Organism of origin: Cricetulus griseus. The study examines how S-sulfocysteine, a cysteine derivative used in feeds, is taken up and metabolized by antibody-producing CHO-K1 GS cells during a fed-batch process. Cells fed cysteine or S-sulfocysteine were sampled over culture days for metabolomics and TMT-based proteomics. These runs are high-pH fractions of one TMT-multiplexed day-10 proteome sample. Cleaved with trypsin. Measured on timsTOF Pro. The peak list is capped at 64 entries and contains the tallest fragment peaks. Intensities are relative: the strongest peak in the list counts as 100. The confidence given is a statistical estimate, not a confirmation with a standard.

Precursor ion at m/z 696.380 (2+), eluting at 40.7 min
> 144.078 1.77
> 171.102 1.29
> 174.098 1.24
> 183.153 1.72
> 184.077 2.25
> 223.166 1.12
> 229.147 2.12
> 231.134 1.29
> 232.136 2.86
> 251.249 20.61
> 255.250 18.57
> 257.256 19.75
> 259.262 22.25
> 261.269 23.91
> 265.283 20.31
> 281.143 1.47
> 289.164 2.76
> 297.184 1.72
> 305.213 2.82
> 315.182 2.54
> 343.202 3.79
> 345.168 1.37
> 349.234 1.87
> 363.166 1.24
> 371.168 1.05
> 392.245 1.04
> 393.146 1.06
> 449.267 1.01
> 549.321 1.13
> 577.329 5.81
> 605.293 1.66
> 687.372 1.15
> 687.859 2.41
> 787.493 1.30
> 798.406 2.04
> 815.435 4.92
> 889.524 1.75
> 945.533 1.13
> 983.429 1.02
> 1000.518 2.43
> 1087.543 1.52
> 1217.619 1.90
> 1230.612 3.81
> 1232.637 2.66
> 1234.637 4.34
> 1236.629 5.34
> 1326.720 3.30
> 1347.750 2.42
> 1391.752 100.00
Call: [TMTpro]-SGQPLTGTNGR
Posterior probability: 0.90
Modifications: a TMTpro tag on the N-terminus
Chemical formula: C51[13C]7H99N17[15N]2O20
Calculated mass: 1390.7489 Da
Share of listed intensity explained: 41%
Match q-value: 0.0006
Order not fixed by the main ion series: P4-L5, T6-G7, T8-N9, G10-R11
Labelled peaks:
ion	m/z
y2	232.136
cleaved tag	305.213
b1	392.245
b2	449.267
a3	549.321
b3	577.329
y6	605.293
precursor-H2O^2+	687.372
precursor-NH3^2+	687.859
y8-NH3	798.406
y8	815.435
b7	945.533
y10	1000.518
precursor	1391.752